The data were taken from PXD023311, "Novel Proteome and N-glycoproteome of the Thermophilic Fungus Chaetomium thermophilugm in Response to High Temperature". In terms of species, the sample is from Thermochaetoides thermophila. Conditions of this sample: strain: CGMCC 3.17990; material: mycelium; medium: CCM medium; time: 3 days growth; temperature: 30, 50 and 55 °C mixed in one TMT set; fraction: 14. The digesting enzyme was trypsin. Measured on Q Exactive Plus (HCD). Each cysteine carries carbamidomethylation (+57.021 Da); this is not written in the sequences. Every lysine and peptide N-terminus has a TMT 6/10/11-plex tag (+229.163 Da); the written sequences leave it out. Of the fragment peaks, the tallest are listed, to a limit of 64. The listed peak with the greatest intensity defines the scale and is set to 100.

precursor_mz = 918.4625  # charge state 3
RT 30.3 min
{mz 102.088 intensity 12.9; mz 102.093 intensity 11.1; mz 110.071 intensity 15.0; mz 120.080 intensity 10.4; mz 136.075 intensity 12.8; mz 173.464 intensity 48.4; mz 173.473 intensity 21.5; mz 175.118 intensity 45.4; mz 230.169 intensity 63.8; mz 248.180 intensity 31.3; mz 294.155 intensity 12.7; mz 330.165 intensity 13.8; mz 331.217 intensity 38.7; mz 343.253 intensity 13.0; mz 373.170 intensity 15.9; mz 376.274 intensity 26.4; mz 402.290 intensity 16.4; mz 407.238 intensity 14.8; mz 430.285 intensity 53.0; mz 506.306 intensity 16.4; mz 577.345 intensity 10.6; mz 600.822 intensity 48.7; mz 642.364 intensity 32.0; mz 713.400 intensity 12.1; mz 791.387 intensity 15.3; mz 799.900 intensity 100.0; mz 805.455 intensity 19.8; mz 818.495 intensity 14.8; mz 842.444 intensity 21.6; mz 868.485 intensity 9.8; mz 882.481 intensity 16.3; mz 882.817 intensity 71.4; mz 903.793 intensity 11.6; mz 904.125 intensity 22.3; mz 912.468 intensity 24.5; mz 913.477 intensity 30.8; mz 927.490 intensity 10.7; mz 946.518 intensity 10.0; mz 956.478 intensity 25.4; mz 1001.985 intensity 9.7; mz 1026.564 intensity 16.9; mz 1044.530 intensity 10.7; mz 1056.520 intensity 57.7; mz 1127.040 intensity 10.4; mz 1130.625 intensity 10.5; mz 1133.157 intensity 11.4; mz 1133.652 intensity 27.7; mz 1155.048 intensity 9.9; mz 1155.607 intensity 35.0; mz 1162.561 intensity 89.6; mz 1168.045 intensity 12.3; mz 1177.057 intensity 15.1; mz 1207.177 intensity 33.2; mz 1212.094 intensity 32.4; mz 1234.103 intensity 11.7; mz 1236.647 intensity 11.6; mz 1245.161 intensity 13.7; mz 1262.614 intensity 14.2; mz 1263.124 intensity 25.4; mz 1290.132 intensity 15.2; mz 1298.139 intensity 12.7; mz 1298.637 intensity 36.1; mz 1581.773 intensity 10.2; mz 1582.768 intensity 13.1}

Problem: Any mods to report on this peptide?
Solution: None.

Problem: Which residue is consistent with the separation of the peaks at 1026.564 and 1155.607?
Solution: The match is glutamate (E): gap 129.043, residue mass 129.043.

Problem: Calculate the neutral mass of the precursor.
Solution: 2752.366 Da, the result of (m/z minus 1.00728) times 3.

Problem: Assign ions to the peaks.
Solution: 175.118 y1, 1044.530 y8, 600.822 y9^2+, 799.900 y12^2+, 956.478 y15^2+, 1056.520 y17^2+, 1162.561 y19^2+, 1212.094 y20^2+, 331.217 b1, 430.285 b2, 642.364 b4, 713.400 b5, 842.444 b6, 913.477 b7, 1026.564 b8, 1155.607 b9, 1177.057 b18^2+, 1290.132 b20^2+, 1298.637 y10-NH3, 1581.773 y12-NH3, 791.387 y12-NH3^2+, 1168.045 b18-H2O^2+, 402.290 a2, 912.468 precursor-H2O^3+, 136.075 imm. Y, 230.169 cleaved tag, 1582.768 y12-NH3 isotope

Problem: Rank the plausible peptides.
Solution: TVPDAEALEPWDREYYSTILR
Match confidence: 90%
Next best: none close

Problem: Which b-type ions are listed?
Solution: b1, b2, b4, b5, b6, b7, b8, b9, b18 and b20.

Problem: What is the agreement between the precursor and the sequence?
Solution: The calculated m/z comes out at 918.4710, for an error of -9.2 ppm.

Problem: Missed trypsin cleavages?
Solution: It contains 1, located after R13.